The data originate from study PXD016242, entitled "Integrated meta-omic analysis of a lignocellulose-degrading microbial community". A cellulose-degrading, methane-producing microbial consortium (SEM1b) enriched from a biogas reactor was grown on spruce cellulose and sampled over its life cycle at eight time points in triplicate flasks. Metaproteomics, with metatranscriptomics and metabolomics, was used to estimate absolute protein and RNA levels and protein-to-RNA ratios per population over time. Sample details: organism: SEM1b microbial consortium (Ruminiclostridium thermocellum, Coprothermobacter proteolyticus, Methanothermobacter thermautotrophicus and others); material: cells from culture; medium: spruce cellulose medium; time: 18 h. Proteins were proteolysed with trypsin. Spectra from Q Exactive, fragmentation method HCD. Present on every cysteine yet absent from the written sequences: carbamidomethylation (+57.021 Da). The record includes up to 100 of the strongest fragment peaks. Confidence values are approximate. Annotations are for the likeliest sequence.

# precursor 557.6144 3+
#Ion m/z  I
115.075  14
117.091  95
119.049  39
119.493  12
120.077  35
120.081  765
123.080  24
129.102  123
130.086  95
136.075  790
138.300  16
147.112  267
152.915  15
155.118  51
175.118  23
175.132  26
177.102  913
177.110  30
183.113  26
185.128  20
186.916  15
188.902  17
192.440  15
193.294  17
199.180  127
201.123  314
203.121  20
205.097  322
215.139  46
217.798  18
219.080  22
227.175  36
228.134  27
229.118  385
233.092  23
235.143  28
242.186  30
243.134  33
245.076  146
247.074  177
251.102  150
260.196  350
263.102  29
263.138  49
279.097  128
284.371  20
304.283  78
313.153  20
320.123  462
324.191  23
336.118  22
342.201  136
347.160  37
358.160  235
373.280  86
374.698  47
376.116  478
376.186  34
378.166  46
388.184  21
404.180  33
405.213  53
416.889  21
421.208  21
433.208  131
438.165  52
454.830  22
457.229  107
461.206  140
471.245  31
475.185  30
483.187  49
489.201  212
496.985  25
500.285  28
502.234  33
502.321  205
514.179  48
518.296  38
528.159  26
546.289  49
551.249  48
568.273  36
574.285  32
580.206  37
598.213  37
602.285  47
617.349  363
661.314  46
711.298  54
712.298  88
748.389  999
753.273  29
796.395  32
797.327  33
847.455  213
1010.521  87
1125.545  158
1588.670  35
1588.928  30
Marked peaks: 147.112 -> y1 +K, 260.196 -> y2 +L, 373.280 -> y3 +I, 502.321 -> y4 +E, 617.349 -> y5 +D, 748.389 -> y6 +M, 374.698 -> y6++, 847.455 -> y7 +V, 1010.521 -> y8 +Y, 1125.545 -> y9 +D, 205.097 -> b2 +GF, 320.123 -> b3 +D, 433.208 -> b4 +L, 546.289 -> b5 +I, 661.314 -> b6 +D, 129.102 -> y1-H2O, 130.086 -> y1-NH3, 242.186 -> y2-H2O, 177.102 -> a2, 405.213 -> a4, 518.296 -> a5, 199.180 -> int LI-CO, 201.123 -> int DL-CO, 215.139 -> int EI-CO, 219.080 -> int MD-CO, 227.175 -> int LI, 229.118 -> int DL, 235.143 -> int YV-CO, 243.134 -> int EI, 245.076 -> int DE, 247.074 -> int MD, 251.102 -> int DY-CO, 263.102 -> int FD, 263.138 -> int YV, 279.097 -> int DY, 342.201 -> int DLI, 358.160 -> int DEI, 376.116 -> int MDE, 376.186 -> int FDL, 378.166 -> int DYV, 457.229 -> int DLID, 471.245 -> int DEIL, 475.185 -> int VMDE, 489.201 -> int MDEI, 120.081 -> F immonium, 136.075 -> Y immonium
Putative peptide: GFDLIDYVMDEILK
How sure: 0.99
Also possible: none
Mods: none | Calculated mass: 1669.8273 Da | Explained intensity: 84% | Backbone bonds with an ion: 12 of 13 | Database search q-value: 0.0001 | Source protein: Glycogen synthase (glgA, A3DC42) | Location: 310-323 | Protein's organism: Acetivibrio thermocellus | Measured neutral mass: 1669.821 Da | Order not fixed by the main ion series: G1-F2